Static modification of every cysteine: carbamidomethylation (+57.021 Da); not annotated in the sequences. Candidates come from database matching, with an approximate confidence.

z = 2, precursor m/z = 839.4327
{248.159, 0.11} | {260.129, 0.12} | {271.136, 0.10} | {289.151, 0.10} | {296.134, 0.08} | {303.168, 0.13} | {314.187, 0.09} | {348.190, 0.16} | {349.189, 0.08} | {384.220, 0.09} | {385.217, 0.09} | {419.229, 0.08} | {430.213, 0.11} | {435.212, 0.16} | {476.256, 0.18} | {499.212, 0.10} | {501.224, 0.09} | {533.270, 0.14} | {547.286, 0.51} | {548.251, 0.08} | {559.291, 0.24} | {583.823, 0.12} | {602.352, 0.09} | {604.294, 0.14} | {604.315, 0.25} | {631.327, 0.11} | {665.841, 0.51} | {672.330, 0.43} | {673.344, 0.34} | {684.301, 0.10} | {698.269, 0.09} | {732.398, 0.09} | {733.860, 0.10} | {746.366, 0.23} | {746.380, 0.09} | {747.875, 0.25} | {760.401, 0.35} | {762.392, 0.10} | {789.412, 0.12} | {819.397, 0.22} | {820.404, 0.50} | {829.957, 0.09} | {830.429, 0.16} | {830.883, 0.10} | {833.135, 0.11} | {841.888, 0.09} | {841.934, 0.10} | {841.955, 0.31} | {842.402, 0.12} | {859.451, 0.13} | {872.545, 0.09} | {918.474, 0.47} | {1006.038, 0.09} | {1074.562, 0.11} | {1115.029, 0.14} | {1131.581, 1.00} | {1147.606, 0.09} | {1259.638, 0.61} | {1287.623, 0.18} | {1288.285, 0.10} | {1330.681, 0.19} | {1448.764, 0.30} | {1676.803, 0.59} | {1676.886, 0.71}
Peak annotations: 248.16 [y2]; 672.33 [y5]; 819.40 [y6]; 918.47 [y7]; 1074.56 [y9]; 1131.58 [y10]; 1259.64 [y11]; 1330.68 [y12]; 665.84 [y12^2+]; 348.19 [b3]; 419.23 [b4]; 547.29 [b5]; 604.32 [b6]; 760.40 [b8]; 859.45 [b9]; 732.40 [a8]; 830.43 [precursor-H2O^2+]
Call: ALYAQGGVVFNYFTK
Estimated confidence: firm
Elemental formula: C81H116N18O21
Calculated monoisotopic mass: 1676.8562 Da
Bonds covered: 8 of 14
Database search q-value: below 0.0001
From protein: Putative porin (SAMN05444388_11364, A0A1M5UA42)
Position in protein: 564-578
Taxon: Flavobacterium johnsoniae
Measured neutral mass: 1676.851 Da
Order taken from the database: A1-Y3, G7-V8, N11-F13, T14-K15

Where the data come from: Sample: Flavobacterium johnsoniae. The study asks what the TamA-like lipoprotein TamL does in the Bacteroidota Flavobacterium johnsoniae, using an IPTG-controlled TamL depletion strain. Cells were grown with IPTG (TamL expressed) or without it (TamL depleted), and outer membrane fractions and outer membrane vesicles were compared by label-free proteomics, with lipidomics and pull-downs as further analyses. Conditions of this sample: medium: CYE medium. Enzymatic digestion was performed using trypsin. Measured on timsTOF Pro.